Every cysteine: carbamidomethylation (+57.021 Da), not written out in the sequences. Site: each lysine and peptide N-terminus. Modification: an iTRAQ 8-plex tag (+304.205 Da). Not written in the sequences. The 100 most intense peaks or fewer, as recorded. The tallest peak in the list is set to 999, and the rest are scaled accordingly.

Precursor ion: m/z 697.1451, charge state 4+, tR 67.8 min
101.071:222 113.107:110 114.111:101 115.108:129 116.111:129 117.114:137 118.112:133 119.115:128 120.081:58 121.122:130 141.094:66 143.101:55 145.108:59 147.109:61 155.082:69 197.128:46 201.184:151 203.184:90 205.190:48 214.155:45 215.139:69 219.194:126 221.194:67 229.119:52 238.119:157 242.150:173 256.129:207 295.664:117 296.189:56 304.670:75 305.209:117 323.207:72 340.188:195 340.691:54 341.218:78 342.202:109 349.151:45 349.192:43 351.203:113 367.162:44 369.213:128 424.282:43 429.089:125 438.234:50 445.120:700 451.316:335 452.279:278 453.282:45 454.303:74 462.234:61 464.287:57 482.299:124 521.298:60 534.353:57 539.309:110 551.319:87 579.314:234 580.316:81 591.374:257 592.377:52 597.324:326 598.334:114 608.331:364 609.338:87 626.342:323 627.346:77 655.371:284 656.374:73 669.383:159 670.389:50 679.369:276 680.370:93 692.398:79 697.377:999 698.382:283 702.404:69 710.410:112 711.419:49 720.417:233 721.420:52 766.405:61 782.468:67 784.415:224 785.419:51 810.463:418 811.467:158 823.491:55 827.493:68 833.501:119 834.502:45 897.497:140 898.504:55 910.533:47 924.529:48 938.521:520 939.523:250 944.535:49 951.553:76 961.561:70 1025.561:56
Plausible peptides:
- FSSALQPGTLLDLLQIEGM[+15.9949]K, probability 0.99
Calculated monoisotopic mass: 2784.5557 Da
Cleavages seen: 10 of 19
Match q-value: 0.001
Ions assigned: 451.32 = y1; 655.37 = y3; 784.42 = y4; 897.50 = y5; 1025.56 = y6; 924.53 = y14++; 452.28 = b1; 539.31 = b2; 626.34 = b3; 810.46 = b5; 938.52 = b6; 534.35 = y2-CH4SO; 591.37 = y3-CH4SO; 720.42 = y4-CH4SO; 766.41 = y4-H2O; 833.50 = y5-CH4SO; 961.56 = y6-CH4SO; 521.30 = b2-H2O; 608.33 = b3-H2O; 679.37 = b4-H2O; 424.28 = a1; 782.47 = a5; 910.53 = a6; 238.12 = internal PGT-H2O; 256.13 = internal PGT; 342.20 = internal LLD; 369.21 = internal PGTL; 482.30 = internal PGTLL; 597.32 = internal PGTLLD; 101.07 = Imm-Q; 305.21 = intact tag; 113.11 = tag reporter; 114.11 = tag reporter; 115.11 = tag reporter; 116.11 = tag reporter; 117.11 = tag reporter; 118.11 = tag reporter; 119.12 = tag reporter; 121.12 = tag reporter; 453.28 = b1 iso1; 592.38 = y3-CH4SO iso1; 598.33 = internal PGTLLD iso1; 609.34 = b3-H2O iso1; 627.35 = b3 iso1; 656.37 = y3 iso1; 680.37 = b4-H2O iso1; 721.42 = y4-CH4SO iso1; 785.42 = y4 iso1; 811.47 = b5 iso1; 834.50 = y5-CH4SO iso1; 898.50 = y5 iso1; 939.52 = b6 iso1

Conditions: Sample source (organism): Rattus rattus. Protease: trypsin. MS instrument: LTQ Orbitrap Velos | fragmentation: HCD.